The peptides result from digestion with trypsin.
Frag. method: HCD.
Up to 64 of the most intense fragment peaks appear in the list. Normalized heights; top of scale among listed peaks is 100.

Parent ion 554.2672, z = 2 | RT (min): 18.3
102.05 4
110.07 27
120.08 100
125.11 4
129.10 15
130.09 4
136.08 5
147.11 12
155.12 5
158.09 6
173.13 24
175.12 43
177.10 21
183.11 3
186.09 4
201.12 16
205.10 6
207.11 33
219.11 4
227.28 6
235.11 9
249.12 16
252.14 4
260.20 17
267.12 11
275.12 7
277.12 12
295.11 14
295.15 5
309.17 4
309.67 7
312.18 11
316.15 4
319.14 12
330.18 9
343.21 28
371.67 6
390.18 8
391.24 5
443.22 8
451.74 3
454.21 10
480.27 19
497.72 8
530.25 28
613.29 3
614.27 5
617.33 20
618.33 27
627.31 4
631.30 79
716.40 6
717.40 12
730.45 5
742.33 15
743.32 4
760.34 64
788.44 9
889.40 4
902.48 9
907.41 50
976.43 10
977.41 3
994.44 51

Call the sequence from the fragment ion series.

Charge 2+ and m/z 554.2672 put the neutral mass of the precursor at 1106.520 Da.

Take water plus a proton (19.018) as the start and read the y series from the C-terminus:
y1 175.12: +156.10 = R
y2 312.18: +137.06 = H
y3 443.22: +131.04 = M
y4 530.25: +87.03 = S
y5 631.30: +101.05 = T
y6 760.34: +129.04 = E
y7 907.41: +147.07 = F
y8 994.44: +87.03 = S
From the last y ion to the whole peptide (MH+): 113.09 = L/I

The matched peptide reads LSFETSMHR and has a calculated mass of 1106.518 Da. The ladders do not distinguish L from I.

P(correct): 99%
Peaks accounted for: 175.12 is y1, 312.18 is y2, 443.22 is y3, 530.25 is y4, 631.30 is y5, 316.15 is y5 2+, 760.34 is y6, 907.41 is y7, 454.21 is y7 2+, 994.44 is y8, 497.72 is y8 2+, 201.12 is b2, 158.09 is y1-NH3, 295.15 is y2-NH3, 613.29 is y5-H2O, 614.27 is y5-NH3, 742.33 is y6-H2O, 743.32 is y6-NH3, 371.67 is y6-H2O 2+, 889.40 is y7-H2O, 976.43 is y8-H2O, 977.41 is y8-NH3, 183.11 is b2-H2O, 330.18 is b3-H2O, 173.13 is a2, 207.11 is internal SF-CO, 235.11 is internal SF, 249.12 is internal FE-CO, 277.12 is internal FE, 102.05 is E immonium, 110.07 is H immonium, 120.08 is F immonium